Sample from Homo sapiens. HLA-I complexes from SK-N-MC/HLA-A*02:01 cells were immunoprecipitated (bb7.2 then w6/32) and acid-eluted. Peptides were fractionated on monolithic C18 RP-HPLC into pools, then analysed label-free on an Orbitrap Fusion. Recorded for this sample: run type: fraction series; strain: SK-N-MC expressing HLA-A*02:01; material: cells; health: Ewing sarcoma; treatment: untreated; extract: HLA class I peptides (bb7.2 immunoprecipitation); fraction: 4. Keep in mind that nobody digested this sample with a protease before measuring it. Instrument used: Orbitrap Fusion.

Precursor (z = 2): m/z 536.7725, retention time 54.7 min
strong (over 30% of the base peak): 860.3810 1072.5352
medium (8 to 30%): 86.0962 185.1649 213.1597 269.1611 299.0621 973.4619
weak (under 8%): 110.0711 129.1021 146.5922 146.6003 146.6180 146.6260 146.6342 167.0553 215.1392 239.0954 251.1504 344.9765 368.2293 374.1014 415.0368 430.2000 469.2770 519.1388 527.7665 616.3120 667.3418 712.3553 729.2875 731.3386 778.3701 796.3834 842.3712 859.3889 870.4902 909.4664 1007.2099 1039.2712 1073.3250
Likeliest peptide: VLEDM[Oxidation]TVHL
Assignment confidence: 99%
Formula: C46H77N11O16S
Calculated mass: 1071.5270 Da
Precursor mass error: +3.2 ppm
Intensity explained: 81%
Bond coverage: 7 of 8
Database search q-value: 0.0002
From protein: E3 ubiquitin-protein ligase HECTD3 (HECTD3, Q5T447)
Observed mass: 1071.530 Da
Peak identities: 86.0962 imm. L/I, 110.0711 imm. H, 185.1649 a2, 213.1597 b2, 251.1504 y2-H2O, 269.1611 y2, 368.2293 y3, 469.2770 y4, 527.7665 parent-H2O++, 616.3120 y5, 667.3418 y6-CH4SO, 731.3386 y6, 796.3834 y7-CH4SO, 842.3712 y7-H2O, 860.3810 y7, 909.4664 y8-CH4SO, 973.4619 y8, 1072.5352 parent